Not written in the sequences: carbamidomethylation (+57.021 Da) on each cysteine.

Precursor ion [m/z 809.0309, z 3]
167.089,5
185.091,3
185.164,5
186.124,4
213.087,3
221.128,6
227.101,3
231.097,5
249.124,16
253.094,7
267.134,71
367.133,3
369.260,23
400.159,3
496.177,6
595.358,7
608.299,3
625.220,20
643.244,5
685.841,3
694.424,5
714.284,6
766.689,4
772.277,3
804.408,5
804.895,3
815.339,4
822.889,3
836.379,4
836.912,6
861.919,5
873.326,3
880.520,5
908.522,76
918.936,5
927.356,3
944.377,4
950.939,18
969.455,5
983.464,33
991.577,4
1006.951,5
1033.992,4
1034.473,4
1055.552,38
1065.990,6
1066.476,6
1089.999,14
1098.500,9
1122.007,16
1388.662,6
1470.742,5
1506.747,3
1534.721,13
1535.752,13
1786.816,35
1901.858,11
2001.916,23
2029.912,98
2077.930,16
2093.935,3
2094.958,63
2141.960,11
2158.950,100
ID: LVRPEVDVM[Oxidation]CTAFHDNEETF, probability 0.99
Modified residues: oxidation on M9; Elemental formula: C104H157N27O36S2; Calculated mass: 2424.0726 Da; Share of listed intensity explained: 71%; Bonds covered: 11 of 19; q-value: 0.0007; Order taken from the database: L1-R3, P4-E5, D7-V8, T11-F13, H14-D15, T19-F20
Marked peaks:
  185.164 a2
  213.087 ET-H2O internal
  227.101 PE internal
  231.097 ET internal
  249.124 y2-H2O
  253.094 HD internal
  267.134 y2
  367.133 HDN internal
  369.260 b3
  400.159 FHD internal
  496.177 HDNE internal
  595.358 b5
  608.299 b10++
  694.424 b6
  873.326 y7-H2O
  880.520 a8
  908.522 b8
  950.939 b16++
  1006.951 b17-NH3++
  1055.552 b9
  1470.742 b13-CH4SO
  1506.747 a13
  1534.721 b13
  1786.816 b15
  2001.916 a17
  2029.912 b17
  2094.958 b18-CH4SO
  2158.950 b18

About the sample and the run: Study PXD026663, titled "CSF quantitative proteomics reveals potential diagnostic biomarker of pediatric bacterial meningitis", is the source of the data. The sample was taken from Homo sapiens. Recorded for this sample: material: cerebrospinal fluid. The protease used was trypsin. The instrument used was Q Exactive. Fragment m/z values are singly charged equivalents where a charge could be assigned, and as recorded otherwise.